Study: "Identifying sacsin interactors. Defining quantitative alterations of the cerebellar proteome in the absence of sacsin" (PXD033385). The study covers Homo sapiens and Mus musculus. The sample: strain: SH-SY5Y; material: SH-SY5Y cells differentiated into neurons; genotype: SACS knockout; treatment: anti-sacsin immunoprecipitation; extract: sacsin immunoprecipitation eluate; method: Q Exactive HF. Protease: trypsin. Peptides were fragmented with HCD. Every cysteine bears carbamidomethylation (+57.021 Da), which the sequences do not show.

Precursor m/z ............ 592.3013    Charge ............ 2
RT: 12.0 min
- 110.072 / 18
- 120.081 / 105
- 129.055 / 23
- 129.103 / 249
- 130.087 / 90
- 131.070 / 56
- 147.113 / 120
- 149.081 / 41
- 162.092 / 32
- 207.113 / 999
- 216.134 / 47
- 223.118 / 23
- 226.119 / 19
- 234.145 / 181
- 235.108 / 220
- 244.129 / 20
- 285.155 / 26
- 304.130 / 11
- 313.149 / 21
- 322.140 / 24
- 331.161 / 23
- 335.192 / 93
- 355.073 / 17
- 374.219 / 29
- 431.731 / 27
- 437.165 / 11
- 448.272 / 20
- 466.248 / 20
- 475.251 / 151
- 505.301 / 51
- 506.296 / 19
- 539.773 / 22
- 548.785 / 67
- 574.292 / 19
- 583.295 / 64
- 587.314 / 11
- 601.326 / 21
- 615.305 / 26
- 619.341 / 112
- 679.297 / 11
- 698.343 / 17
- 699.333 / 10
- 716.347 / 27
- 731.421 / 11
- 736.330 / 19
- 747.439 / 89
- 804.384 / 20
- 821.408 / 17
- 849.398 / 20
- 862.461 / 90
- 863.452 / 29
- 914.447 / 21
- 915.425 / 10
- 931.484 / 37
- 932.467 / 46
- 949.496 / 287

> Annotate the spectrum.
y1 at 147.11, y2 at 234.15, y3 at 335.19, y4 at 448.27, y5 at 505.30, y6 at 619.34, y7 at 747.44, y7(2+) at 374.22, y8 at 862.46, y8(2+) at 431.73, y9 at 949.50, y9(2+) at 475.25, y10(2+) at 548.79, b2 at 235.11, b3 at 322.14, b4 at 437.17, b6 at 679.30, b7 at 736.33, b8 at 849.40, y1-H2O at 129.10, y1-NH3 at 130.09, y2-H2O at 216.13, y6-H2O at 601.33, y9-H2O at 931.48, y9-NH3 at 932.47, y9-H2O(2+) at 466.25, y10-H2O(2+) at 539.77, b3-H2O at 304.13, a2 at 207.11, precursor-H2O(2+) at 583.30, int(DK) at 244.13, int(NGL) at 285.16, int(SDK-H2O) at 313.15, int(SDK) at 331.16, imm F at 120.08

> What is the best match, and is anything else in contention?
1. SFSDKNGLTSK (prob. 0.99)

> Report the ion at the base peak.
That peak, m/z 207.113, is a2: the first 2 residues (SF), charge 1+, minus CO.

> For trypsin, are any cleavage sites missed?
1 (after K5).

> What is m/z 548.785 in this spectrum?
Identity of m/z 548.785: y10(2+) - the last 10 residues (FSDKNGLTSK), charge 2+.

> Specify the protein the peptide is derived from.
Galanin peptides (GAL, P22466, Homo sapiens), residues 53 to 63.